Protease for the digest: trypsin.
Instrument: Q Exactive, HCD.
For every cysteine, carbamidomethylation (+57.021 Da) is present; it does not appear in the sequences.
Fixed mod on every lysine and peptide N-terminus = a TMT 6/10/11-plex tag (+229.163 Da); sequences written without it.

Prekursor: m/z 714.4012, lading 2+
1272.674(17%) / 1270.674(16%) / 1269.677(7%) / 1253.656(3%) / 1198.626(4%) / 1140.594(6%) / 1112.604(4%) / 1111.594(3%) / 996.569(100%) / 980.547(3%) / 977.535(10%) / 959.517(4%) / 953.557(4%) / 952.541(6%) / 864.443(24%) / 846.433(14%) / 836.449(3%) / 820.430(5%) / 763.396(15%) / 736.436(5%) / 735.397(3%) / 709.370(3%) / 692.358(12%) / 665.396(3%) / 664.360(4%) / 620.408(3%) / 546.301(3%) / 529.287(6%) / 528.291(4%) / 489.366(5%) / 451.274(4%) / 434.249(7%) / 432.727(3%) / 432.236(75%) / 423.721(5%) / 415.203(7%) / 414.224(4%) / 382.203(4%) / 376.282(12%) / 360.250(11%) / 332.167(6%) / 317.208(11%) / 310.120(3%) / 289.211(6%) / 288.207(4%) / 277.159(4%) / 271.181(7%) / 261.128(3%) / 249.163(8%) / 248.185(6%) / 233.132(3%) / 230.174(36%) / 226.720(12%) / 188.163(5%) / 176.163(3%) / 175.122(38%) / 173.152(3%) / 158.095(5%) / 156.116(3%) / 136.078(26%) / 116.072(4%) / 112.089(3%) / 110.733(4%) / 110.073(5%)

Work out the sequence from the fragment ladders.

Given a precursor m/z of 714.4012 and a charge of 2+, the neutral mass equals 1426.788 Da.

y ladder, read from the C-terminal end, beginning with water plus a proton (19.018):
y1 175.122: +156.104 = R
y2 288.207: +113.085 = L/I
y3 451.274: +163.067 = Y
y(n) 996.569: +545.295 = an unassigned stretch
y(n) 1111.594: +115.025 = D
How far from the last y ion to MH+? 316.20 = S with the terminal +229.16

Beginning at a proton (1.007), read the b ions from the N-terminus:
b1 317.208: +316.201 = S with the terminal +229.16
b2 432.236: +115.028 = D
b3 529.287: +97.051 = P
b4 692.358: +163.071 = Y
b5 763.396: +71.038 = A
b6 864.443: +101.047 = T
b7 977.535: +113.092 = L/I
b8 1140.594: +163.059 = Y
Whole peptide (MH+, less water) minus the last b ion: 269.19 = possibly L/I + R (order not shown)

The peptide SDPYATIYIR is the match, with a theoretical mass of 1426.766 Da. The ladders do not distinguish L from I.

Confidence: very strong
Fragment ions:
m/z 112.089: immonium R-17
m/z 136.078: immonium Y
m/z 158.095: y1-17
m/z 175.122: y1
m/z 230.174: cleaved tag
m/z 233.132: internal PY-28
m/z 249.163: internal IY-28
m/z 261.128: internal PY
m/z 271.181: y2-17
m/z 277.159: internal IY
m/z 288.207: y2
m/z 289.211: a1
m/z 317.208: b1
m/z 332.167: internal PYA
m/z 414.224: b2-18
m/z 432.236: b2
m/z 434.249: y3-17
m/z 451.274: y3
m/z 529.287: b3
m/z 546.301: internal PYATI
m/z 664.360: a4
m/z 692.358: b4
m/z 709.370: internal PYATIY
m/z 735.397: a5
m/z 763.396: b5
m/z 836.449: a6
m/z 846.433: b6-18
m/z 864.443: b6
m/z 959.517: b7-18
m/z 977.535: b7
m/z 996.569: y8
m/z 1111.594: y9
m/z 1112.604: a8
m/z 1140.594: b8